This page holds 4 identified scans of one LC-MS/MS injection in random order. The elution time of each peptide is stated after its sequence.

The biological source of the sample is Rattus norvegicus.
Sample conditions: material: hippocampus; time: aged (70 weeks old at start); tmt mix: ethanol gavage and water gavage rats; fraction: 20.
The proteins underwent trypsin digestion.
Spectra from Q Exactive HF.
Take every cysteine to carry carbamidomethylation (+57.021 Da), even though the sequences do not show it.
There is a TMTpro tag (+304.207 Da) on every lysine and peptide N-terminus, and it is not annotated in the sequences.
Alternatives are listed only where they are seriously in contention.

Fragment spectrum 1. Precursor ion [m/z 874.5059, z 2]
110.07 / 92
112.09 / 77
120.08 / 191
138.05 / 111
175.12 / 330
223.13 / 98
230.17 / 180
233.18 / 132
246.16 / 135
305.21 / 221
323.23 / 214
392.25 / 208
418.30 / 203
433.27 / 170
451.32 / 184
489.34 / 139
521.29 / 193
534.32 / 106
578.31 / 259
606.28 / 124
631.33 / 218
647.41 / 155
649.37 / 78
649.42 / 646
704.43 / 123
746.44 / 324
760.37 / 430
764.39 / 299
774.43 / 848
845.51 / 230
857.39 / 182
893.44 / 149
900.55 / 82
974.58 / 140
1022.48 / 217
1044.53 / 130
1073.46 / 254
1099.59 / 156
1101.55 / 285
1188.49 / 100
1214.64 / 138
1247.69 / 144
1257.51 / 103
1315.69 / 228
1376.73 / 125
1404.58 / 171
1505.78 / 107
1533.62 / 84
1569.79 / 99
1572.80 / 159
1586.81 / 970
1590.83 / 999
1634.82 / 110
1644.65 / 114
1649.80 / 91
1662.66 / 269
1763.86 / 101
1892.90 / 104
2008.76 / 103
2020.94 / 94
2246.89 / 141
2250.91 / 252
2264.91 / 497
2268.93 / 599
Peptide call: SQ(deam)GPVVPEPTK
ID confidence: 0.99
Ion assignments: 305.21 cleaved tag, 392.25 b1, 451.32 y1, 521.29 b2, 578.31 b3, 649.42 y3, 746.44 a5, 774.43 b5, 974.58 y6, 1099.59 b8
Recorded at 53.2 min

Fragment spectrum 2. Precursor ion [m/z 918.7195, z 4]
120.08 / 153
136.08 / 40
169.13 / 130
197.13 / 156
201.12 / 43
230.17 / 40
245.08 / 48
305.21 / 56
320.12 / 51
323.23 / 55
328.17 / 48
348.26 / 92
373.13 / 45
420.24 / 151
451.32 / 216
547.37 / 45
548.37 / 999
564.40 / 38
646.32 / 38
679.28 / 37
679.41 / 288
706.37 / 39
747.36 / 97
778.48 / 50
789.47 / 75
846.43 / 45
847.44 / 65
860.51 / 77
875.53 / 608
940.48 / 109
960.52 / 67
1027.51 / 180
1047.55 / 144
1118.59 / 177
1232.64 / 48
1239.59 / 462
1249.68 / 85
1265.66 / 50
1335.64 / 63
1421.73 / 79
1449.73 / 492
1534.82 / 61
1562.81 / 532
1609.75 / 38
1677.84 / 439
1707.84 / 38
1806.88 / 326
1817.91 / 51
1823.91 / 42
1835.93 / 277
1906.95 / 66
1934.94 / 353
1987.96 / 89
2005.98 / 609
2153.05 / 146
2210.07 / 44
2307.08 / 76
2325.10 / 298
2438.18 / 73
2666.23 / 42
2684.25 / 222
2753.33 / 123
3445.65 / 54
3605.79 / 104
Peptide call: N(deam)GATGPHSPDPLLDEQAFGDLMDLPVMPK
ID confidence: 0.99
Ion assignments: 120.08 immonium F, 169.13 int. PV-CO, 197.13 int. PV, 245.08 int. DE, 305.21 cleaved tag, 320.12 int. FGD, 328.17 int. PVM, 373.13 int. DEQ, 420.24 b1, 451.32 y1, 548.37 y2, 679.41 y3, 706.37 b5, 778.48 y4, 875.53 y5, 940.48 b7, 1027.51 b8, 1239.59 b10, 1265.66 y20-H2O 2+, 1421.73 a12, 1449.73 b12, 1534.82 a13, 1562.81 b13, 1677.84 b14, 1806.88 b15, 1906.95 a16, 1934.94 b16, 1987.96 b17-H2O, 2005.98 b17, 2153.05 b18, 2210.07 b19, 2307.08 b20-H2O, 2325.10 b20, 2438.18 b21, 2666.23 b23-H2O, 2684.25 b23
Recorded at 99.8 min

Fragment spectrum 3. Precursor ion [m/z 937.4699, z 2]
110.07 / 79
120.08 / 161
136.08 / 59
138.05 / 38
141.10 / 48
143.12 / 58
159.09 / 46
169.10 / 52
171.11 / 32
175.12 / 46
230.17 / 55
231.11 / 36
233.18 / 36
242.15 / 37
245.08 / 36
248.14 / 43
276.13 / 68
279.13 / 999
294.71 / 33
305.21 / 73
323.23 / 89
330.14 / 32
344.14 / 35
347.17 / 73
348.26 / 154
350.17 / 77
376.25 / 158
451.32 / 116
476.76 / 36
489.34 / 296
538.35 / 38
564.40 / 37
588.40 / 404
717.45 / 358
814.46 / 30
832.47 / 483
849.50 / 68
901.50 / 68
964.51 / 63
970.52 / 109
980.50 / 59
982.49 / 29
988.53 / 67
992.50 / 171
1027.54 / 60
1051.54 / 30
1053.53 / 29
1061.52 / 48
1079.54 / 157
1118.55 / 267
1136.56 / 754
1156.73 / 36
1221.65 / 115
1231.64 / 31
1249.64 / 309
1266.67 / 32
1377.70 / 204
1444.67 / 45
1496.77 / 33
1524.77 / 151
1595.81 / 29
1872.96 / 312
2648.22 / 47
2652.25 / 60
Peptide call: AIVEDCSGIQFAPY
ID confidence: 0.99
Ion assignments: 120.08 immonium F, 136.08 immonium Y, 141.10 int. AP-CO, 143.12 int. GI-CO, 169.10 int. AP, 171.11 int. GI, 242.15 int. IQ, 245.08 int. ED, 248.14 int. QF-CO, 276.13 int. QF, 279.13 y2, 305.21 cleaved tag, 344.14 int. VED, 347.17 int. QFA, 348.26 a1, 350.17 y3, 376.25 b1, 489.34 b2, 588.40 b3, 717.45 b4, 814.46 b5-H2O, 832.47 b5, 964.51 a6, 992.50 b6, 1051.54 a7, 1061.52 b7-H2O, 1079.54 b7, 1118.55 b8-H2O, 1136.56 b8, 1221.65 a9, 1231.64 b9-H2O, 1249.64 b9, 1377.70 b10, 1496.77 a11, 1524.77 b11, 1595.81 b12
Recorded at 92.6 min

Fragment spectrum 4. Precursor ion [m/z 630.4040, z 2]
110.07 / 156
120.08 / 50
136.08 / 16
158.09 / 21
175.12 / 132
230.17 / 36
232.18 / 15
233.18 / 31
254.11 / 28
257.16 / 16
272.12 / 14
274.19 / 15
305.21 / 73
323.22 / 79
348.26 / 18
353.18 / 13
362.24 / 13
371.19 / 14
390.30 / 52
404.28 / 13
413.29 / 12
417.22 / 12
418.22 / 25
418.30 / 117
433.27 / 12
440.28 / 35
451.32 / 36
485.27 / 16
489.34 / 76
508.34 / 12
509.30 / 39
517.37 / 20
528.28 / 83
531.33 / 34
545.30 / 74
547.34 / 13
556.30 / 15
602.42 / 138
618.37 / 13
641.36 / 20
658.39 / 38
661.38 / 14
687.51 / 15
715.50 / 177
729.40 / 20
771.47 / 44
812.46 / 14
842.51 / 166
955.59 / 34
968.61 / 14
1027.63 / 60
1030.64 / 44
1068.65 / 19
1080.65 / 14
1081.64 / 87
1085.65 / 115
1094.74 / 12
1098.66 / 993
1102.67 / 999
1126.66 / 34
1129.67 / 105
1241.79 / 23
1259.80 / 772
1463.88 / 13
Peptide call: IALLPSSVR
ID confidence: 0.99
Ion assignments: 158.09 y1-NH3, 175.12 y1, 254.11 int. PSS-H2O, 257.16 y2-NH3, 272.12 int. PSS, 274.19 y2, 305.21 cleaved tag, 371.19 int. PSSV, 390.30 a1, 418.30 b1, 489.34 b2, 528.28 y5-NH3, 545.30 y5, 602.42 b3, 641.36 y6-NH3, 658.39 y6, 687.51 a4, 715.50 b4, 771.47 y7, 842.51 y8, 968.61 b7-H2O, 1259.80 p
Recorded at 70.7 min